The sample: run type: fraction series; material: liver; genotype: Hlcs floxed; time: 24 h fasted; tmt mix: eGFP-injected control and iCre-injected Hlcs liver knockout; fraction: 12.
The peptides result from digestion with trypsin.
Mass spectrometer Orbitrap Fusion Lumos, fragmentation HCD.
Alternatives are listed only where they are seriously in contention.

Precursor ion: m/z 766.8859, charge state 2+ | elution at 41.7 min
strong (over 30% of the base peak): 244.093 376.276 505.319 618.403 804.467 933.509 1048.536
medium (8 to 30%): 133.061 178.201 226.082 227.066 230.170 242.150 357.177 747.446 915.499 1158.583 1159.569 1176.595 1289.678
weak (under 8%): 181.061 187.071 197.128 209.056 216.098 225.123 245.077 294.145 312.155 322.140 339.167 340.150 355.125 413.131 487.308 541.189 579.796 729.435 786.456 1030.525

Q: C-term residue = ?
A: K, lysine.

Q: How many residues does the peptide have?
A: Residue count: 11.

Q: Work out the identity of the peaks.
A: 376.276 y1+, 505.319 y2+, 618.403 y3+, 747.446 y4+, 804.467 y5+, 933.509 y6+, 1048.536 y7+, 1176.595 y8+, 1289.678 y9+, 244.093 b2+, 357.177 b3+, 487.308 y2-H2O+, 729.435 y4-H2O+, 786.456 y5-H2O+, 915.499 y6-H2O+, 1030.525 y7-H2O+, 1158.583 y8-H2O+, 1159.569 y8-NH3+, 579.796 y8-H2O++, 226.082 b2-H2O+, 227.066 b2-NH3+, 339.167 b3-H2O+, 340.150 b3-NH3+, 216.098 a2+, 187.071 EG internal, 242.150 QL internal, 245.077 DE internal, 230.170 tag ion

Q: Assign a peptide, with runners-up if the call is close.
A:
1. DQLQDEGELEK[+229.1629]: near certain, 99%

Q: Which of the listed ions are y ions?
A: y1, y2, y3, y4, y5, y6, y7, y8 and y9.

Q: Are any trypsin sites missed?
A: No site was missed.

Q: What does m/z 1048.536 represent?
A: mz=1048.536; ion=y7+; description=the last 7 residues (DEGELEK), charge 1+

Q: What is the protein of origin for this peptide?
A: Cytochrome P450 4A10 (Cyp4a10, O88833), residues 271 to 281.